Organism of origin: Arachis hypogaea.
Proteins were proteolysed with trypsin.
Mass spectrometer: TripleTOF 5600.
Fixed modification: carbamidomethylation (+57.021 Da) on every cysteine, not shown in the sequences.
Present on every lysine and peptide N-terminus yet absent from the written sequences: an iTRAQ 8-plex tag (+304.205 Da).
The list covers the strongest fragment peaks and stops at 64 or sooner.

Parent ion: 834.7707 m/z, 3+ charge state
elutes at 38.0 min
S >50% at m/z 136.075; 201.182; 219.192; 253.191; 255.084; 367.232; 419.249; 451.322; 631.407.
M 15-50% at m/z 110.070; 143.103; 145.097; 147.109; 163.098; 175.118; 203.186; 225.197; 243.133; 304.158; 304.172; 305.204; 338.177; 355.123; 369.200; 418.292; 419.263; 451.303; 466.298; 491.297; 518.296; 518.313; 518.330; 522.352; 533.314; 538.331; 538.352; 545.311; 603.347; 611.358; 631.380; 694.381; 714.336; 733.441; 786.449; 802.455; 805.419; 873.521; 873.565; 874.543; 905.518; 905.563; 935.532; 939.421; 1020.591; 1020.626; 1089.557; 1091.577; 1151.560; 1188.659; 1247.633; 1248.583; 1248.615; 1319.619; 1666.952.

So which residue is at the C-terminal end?
That is lysine (K).

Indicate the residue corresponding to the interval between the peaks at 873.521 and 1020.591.
Peak-to-peak difference 147.070; matches phenylalanine (F), residue mass 147.068.

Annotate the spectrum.
immonium Y (136.08), b_3 (631.41), b_1 (419.25), y_1 (451.32), b_5 (873.52), b_6 (1020.59), y_7 (1248.58), b_2 (518.33), immonium H (110.07), y_2 (611.36), y_6 (1151.56), y_4 (805.42), y_8 (1319.62)

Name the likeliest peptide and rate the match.
NVLLEFYAPWCGHCK (0.99)

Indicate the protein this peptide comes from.
Protein disulfide-isomerase (Ahy_A07g033739, A0A445C9Y8), residues 398 to 412.